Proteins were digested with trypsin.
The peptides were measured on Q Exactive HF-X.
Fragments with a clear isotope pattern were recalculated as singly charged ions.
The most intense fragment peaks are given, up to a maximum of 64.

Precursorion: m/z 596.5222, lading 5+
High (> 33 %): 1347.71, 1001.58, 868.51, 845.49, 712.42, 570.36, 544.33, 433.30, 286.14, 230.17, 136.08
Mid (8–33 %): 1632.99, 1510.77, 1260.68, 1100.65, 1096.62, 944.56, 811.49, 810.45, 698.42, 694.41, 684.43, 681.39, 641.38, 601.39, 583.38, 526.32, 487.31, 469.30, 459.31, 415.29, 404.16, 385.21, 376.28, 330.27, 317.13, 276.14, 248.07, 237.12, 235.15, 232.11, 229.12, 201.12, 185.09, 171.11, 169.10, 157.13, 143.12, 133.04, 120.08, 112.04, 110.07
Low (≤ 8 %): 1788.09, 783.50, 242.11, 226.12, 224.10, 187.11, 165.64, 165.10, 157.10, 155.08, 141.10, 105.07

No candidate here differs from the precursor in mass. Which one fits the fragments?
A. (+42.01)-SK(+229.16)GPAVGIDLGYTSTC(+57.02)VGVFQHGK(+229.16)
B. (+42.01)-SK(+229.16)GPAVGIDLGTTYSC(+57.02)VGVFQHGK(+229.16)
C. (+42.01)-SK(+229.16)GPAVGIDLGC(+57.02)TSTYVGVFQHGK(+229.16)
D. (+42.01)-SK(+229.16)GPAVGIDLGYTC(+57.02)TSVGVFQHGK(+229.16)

(B)

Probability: 0.99
Peak labels: 110.07 = imm H, 120.08 = imm F, 133.04 = imm C(cam), 136.08 = imm Y, 141.10 = int(PA-CO), 143.12 = int(AV-CO), 155.08 = int(GP), 157.10 = int(VG), 169.10 = int(PA), 171.11 = int(AV), 201.12 = int(ID-CO), 226.12 = int(GPA), 229.12 = int(ID), 230.17 = tag ion, 235.15 = b2-H2O++, 248.07 = int(SC(+57.02)), 276.14 = int(FQ), 286.14 = int(GID), 317.13 = int(C(+57.02)VG), 376.28 = y1+, 385.21 = int(VGID), 404.16 = int(SC(+57.02)VG), 415.29 = y2-H2O+, 433.30 = y2+, 459.31 = a2+, 469.30 = b2-H2O+, 487.31 = b2+, 526.32 = b3-H2O+, 544.33 = b3+, 570.36 = y3+, 583.38 = int(K(+229.16)GPA), 641.38 = b4+, 681.39 = y4-NH3+, 684.43 = a5+, 694.41 = b5-H2O+, 698.42 = y4+, 712.42 = b5+, 783.50 = a6+, 811.49 = b6+, 845.49 = y5+, 868.51 = b7+, 944.56 = y6+, 1001.58 = y7+, 1096.62 = b9+, 1100.65 = y8+, 1260.68 = y9+, 1347.71 = y10+, 1510.77 = y11+